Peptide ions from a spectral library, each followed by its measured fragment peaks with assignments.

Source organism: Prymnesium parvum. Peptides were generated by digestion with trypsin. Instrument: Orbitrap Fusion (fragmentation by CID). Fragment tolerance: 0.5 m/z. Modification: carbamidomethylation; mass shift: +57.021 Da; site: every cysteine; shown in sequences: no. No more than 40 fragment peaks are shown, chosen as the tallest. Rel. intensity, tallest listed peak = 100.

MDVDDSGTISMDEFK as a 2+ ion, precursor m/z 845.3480
294.25 (7.0) (y2)
330.14 (3.2)
346.13 (5.7) (b3)
423.27 (5.1) (y3)
461.23 (6.5) (b4)
538.23 (13.6) (y4)
576.21 (13.9) (b5)
662.49 (3.1)
663.24 (9.3) (b6)
669.32 (13.3) (y5)
682.43 (4.9)
722.40 (9.6) (y13^2)
738.38 (4.6) (y6-18)
739.18 (3.2)
756.36 (100.0) (y6)
803.28 (9.0) (b8-18)
821.36 (11.0) (b8)
826.84 (3.4)
827.47 (8.1)
833.49 (3.3)
835.83 (4.8)
836.31 (29.2) (precursor-18^2)
869.41 (26.6) (y7)
898.32 (4.3)
916.38 (24.4) (b9-18)
934.40 (20.2) (b9)
970.47 (11.7) (y8)
985.35 (3.4)
1003.39 (3.9) (b10-18)
1009.38 (3.3) (y9-18)
1021.40 (4.7) (b10)
1027.55 (31.7) (y9)
1114.58 (33.8) (y10)
1134.48 (3.4) (b11-18)
1229.57 (19.7) (y11)
1344.68 (26.3) (y12)
1396.57 (5.3) (b13)
1443.62 (7.1) (y13)
1525.54 (3.4) (b14-18)
1543.54 (3.7) (b14)
P(correct): 0.99

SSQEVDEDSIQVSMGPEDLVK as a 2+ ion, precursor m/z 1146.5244
700.18 (7.8)
756.97 (7.9)
757.38 (45.6) (y7)
888.44 (17.2) (y8)
952.40 (6.4)
962.25 (5.8)
975.52 (100.0) (y9)
976.52 (23.6) (y9 iso1)
977.41 (6.0) (b9)
1009.87 (5.7)
1050.11 (6.7)
1072.50 (14.4) (b10-18)
1073.16 (7.2)
1074.59 (25.0) (y10)
1075.41 (14.5) (y10 iso1)
1083.46 (7.3)
1090.19 (6.0)
1090.59 (8.7) (b10)
1128.48 (11.5)
1129.42 (12.9)
1185.51 (9.6)
1202.62 (39.2) (y11)
1203.61 (15.6) (y11 iso1)
1218.68 (13.5) (b11)
1240.19 (5.8)
1299.46 (9.9)
1300.48 (11.7)
1315.73 (19.3) (y12)
1317.29 (10.0)
1317.62 (38.6) (b12)
1318.61 (17.4) (b12 iso1)
1402.75 (9.4) (y13)
1404.42 (9.5)
1418.63 (11.9)
1512.34 (11.2)
1517.10 (6.5)
1517.84 (11.3) (y14)
1518.55 (7.6) (b14-17)
1535.72 (7.9) (b14)
1761.89 (9.0) (y16)
P(correct): 0.99